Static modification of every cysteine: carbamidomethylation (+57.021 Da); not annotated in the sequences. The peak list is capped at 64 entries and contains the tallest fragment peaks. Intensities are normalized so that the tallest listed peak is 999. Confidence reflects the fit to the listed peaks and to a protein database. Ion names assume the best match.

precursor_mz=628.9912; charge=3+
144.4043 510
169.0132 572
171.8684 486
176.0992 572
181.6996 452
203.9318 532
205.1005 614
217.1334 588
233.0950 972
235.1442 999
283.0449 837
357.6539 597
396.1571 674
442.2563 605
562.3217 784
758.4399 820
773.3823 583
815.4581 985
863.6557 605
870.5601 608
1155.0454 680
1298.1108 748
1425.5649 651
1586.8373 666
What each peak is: y6 (562.3217) | y8 +PV (758.4399) | y9 +G (815.4581) | b2 +TM (233.0950) | b3 +Y (396.1571) | a2 (205.1005)
Peptide candidates:
1. TMYVIPFSMGPVGSALSK (90%)
Modifications: none
Molecular formula: C86H137N19O24S2
Mass error: -0.4 ppm
Matched intensity: 30%
Bonds covered: 5 of 17
From protein: phosphoenolpyruvate carboxykinase (GTP) (LOC115570473, A0A671VR66)
Protein positions: 150-167
Organism: Sparus aurata
Residues whose order the peaks leave open: T1-M2, V4-M9, P11-V12, G13-K18

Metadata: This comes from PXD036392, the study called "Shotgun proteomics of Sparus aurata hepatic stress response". Sample species: Sparus aurata. Experimental condition: material: liver; trial: net handling; time: 45 days. Protease used: trypsin. Spectra were acquired on Q Exactive.